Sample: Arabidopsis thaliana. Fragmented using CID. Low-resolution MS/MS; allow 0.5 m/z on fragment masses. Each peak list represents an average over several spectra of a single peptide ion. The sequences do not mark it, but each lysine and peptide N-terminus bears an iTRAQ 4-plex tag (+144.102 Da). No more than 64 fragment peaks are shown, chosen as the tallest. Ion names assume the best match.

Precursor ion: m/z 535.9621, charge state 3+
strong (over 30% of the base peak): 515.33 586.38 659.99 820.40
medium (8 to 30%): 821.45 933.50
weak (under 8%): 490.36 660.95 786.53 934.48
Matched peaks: y(4) (515.33) | y(5) (586.38) | b(11)^2 (659.99) | y(7) (786.53) | b(6) (820.40) | b(6)+i (821.45) | b(7) (933.50) | b(7)+i (934.48)
Sequence: QFAAEEISAQVLR
Conf.: strong
Competing matches: n/a
Bonds covered: 5 of 12